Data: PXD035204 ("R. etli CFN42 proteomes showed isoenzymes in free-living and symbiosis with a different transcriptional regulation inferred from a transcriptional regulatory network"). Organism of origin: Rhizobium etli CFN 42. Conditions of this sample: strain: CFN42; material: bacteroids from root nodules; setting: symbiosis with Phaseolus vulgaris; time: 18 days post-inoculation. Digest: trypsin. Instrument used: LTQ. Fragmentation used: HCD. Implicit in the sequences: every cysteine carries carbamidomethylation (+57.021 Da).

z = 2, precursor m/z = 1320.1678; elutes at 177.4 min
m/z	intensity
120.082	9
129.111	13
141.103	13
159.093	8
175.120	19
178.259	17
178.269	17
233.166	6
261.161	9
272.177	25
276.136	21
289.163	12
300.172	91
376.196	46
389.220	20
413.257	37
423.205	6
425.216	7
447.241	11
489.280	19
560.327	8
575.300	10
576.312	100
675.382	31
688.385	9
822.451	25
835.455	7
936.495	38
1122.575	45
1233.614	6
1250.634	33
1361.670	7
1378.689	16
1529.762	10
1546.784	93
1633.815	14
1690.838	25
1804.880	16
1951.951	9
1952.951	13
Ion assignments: {"y1 +R": 175.120, "y2 +N": 289.163, "y3 +S": 376.196, "y4 +L": 489.280, "y5 +S": 576.312, "y6 +V": 675.382, "y7 +F": 822.451, "y8 +N": 936.495, "y9 +W": 1122.575, "y10 +Q": 1250.634, "y11 +Q": 1378.689, "y13 +PA": 1546.784, "y14 +S": 1633.815, "y15 +G": 1690.838, "y16 +N": 1804.880, "y17 +F": 1951.951, "b2 +IW": 300.172, "b3 +L": 413.257, "b4 +F": 560.327, "b5 +Q": 688.385, "b6 +F": 835.455, "y10-NH3": 1233.614, "y11-NH3": 1361.670, "y13-NH3": 1529.762, "a2": 272.177, "internal LF-CO": 233.166, "internal LF": 261.161, "internal FQ": 276.136, "internal LFQ": 389.220, "internal FQF": 423.205, "internal PAQQ": 425.216, "internal WLF": 447.241, "internal WLFQ": 575.300, "immonium F": 120.082, "immonium W": 159.093, "y17 13C": 1952.951}
Interpretation: IWLFQFNGSPAQQWNFVSLSNR
Posterior probability: 0.99
PTMs: none
Precursor mass error: +4.9 ppm
Intensity explained: 93%
Bond coverage: 19 of 21
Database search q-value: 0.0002
Source protein: Hypothetical conserved protein (RHE_PA00136, Q2K2M2)
Location: 119-140
Taxon: Rhizobium etli
Stretches of unproven order: I1-W2, P10-A11